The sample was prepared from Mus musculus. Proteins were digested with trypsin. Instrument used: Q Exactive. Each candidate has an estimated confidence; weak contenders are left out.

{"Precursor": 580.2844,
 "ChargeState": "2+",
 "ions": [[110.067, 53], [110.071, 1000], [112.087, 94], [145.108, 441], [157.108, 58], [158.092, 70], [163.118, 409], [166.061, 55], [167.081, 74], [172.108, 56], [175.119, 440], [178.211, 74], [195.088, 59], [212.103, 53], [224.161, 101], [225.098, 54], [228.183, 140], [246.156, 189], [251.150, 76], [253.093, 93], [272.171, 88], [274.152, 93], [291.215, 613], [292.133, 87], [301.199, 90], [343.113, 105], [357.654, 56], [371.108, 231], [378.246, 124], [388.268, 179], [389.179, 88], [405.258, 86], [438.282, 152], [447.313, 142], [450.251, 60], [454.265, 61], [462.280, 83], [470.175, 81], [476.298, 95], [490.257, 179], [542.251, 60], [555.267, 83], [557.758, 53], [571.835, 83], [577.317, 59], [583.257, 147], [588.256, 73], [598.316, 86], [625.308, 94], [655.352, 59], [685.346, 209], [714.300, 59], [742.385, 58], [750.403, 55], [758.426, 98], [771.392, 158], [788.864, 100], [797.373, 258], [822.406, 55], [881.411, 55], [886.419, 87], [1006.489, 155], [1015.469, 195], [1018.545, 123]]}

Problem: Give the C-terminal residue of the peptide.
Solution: Arginine, i.e. R.

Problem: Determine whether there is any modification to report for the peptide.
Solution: Yes. Modification(s): an iTRAQ 4-plex tag on the N-terminus.

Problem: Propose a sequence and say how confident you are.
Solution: [+144.1021]-EDGHMVTAR
Estimated confidence: very high, 99%

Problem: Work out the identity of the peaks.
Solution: [(175.119, "y1 +R"), (246.156, "y2 +A"), (577.317, "y5 +MVT"), (771.392, "y7 +GH"), (886.419, "y8 +D"), (274.152, "b1 +[+144.1021]-E"), (389.179, "b2 +D"), (583.257, "b4 +GH"), (292.133, "b4^2"), (714.300, "b5 +M"), (357.654, "b5^2"), (157.108, "y1-H2O"), (158.092, "y1-NH3"), (555.267, "a4"), (110.071, "imm. H"), (112.087, "imm. R-NH3"), (145.108, "intact tag")]

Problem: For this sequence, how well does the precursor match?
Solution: With a calculated m/z of 580.2859, the error comes to -2.7 ppm.

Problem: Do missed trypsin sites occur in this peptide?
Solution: Missed sites: 0.